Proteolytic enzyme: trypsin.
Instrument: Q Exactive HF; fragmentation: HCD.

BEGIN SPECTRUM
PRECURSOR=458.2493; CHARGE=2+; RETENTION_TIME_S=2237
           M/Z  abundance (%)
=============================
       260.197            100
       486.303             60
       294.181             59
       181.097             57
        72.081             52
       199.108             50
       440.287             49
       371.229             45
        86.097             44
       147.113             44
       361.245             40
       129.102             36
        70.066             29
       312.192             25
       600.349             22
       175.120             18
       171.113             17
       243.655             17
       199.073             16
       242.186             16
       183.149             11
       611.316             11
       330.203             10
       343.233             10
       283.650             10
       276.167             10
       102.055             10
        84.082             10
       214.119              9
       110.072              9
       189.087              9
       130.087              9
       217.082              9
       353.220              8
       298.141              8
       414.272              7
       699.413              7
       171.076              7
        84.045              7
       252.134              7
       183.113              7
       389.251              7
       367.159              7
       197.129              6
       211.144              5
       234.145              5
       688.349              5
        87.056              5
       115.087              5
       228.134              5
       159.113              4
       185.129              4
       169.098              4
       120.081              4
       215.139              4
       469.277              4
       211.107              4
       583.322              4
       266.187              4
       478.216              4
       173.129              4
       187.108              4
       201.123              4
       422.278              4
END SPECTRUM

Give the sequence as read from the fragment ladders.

Neutral precursor mass: 914.484 Da, from m/z 458.2493 at charge 2+.

Starting from water plus a proton (19.018), the y series reads from the C-terminus:
y1 175.120: +156.102 = R
y2 276.167: +101.047 = T
y3 389.251: +113.084 = L/I
y4 486.303: +97.052 = P
y5 600.349: +114.046 = N
y6 699.413: +99.064 = V
Step from the final y ion to the whole peptide (MH+): 216.08 = possibly D + T, or E + S (order not shown)

Combined: {216.08}VNPLTR. These steps give only the mass of each gap. L is written for L/I.

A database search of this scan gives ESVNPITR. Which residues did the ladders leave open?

The gap of 216.08 is ES, calculated 216.075.
Its calculated mass is 914.482 Da, and the precursor gives 914.484.

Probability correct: 0.99
Identified fragments: 70.066 imm P, 72.081 imm V, 84.045 imm E-H2O, 86.097 imm L/I, 87.056 imm N, 102.055 a(1), 175.120 y(1), 189.087 a(2), 199.073 b(2)-H2O, 217.082 b(2), 243.655 y(4)++, 276.167 y(2), 294.181 internal PIT-H2O, 298.141 b(3)-H2O, 312.192 internal PIT, 389.251 y(3), 469.277 y(4)-NH3, 486.303 y(4), 583.322 y(5)-NH3, 600.349 y(5), 699.413 y(6)